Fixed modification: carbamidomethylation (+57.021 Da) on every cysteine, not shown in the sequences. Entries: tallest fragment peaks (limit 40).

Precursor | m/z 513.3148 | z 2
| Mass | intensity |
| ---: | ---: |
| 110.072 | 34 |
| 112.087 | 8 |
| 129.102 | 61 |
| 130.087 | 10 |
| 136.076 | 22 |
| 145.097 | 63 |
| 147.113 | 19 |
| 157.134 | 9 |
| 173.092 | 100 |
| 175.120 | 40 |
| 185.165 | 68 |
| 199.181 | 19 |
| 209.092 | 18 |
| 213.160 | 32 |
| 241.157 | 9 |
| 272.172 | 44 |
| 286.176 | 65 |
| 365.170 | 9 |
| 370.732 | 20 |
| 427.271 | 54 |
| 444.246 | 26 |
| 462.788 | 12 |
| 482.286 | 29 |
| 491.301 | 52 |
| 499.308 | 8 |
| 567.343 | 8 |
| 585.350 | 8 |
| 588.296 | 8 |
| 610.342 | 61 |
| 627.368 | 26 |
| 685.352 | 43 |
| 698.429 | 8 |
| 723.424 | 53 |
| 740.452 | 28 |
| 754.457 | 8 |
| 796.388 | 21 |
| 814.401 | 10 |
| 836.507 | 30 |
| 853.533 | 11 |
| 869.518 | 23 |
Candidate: TALLQARPR (prob. 99%)
Mods: none | Formula: C44H80N16O12 | Mass error: +0.9 ppm | Cleavages seen: 7 of 8 | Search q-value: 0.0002 | Protein's organism: Homo sapiens | Precursor neutral mass: 1024.615 Da | Order not fixed by the main ion series: A6-R7
Fragment matches:
R-NH3 immonium 112.087
a2 145.097
b2 173.092
y1 175.120
y2 272.172
b3 286.176
y6(2+) 370.732
y7(2+) 427.271
y8(2+) 462.788
y4-NH3 482.286
y4 499.308
y5-NH3 610.342
y5 627.368
y6-NH3 723.424
y6 740.452
b7 754.457
y7-NH3 836.507
y7 853.533

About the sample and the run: The sample originates from Homo sapiens. The sample: run type: fraction series; material: kidney cortex biopsy, pooled; fraction: gel slice 16. Peptides were generated by digestion with trypsin. Mass spectrometer used: Q Exactive HF.